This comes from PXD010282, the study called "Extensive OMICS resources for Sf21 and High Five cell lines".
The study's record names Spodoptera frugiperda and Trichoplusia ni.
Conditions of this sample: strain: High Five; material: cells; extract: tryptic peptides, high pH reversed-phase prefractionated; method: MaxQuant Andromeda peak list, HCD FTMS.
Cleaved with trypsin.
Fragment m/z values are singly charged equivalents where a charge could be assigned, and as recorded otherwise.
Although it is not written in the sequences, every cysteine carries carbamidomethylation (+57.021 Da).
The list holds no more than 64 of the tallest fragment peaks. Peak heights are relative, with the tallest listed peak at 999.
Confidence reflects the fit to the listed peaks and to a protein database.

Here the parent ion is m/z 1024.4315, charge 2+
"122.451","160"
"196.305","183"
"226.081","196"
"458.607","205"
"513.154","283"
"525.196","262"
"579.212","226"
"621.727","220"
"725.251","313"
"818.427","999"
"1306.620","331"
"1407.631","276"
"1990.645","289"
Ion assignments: 818.427: y7 | 1306.620: y11 | 1407.631: y12 | 226.081: b2 | 513.154: b5 | 725.251: b7-NH3
Possible identities: {"[Gln->pyro-Glu]-QNGDDQTEEETPKTEDTK": "90%"}
Modified residues: cyclisation to pyroglutamate on the N-terminus | Molecular formula: C81H126N22O40 | Calculated mass: 2046.8502 Da | Mass error: -0.8 ppm | Bond coverage: 5 of 17 | Stretches of unproven order: Q1-N2, G3-D5, E8-T11, P12-K18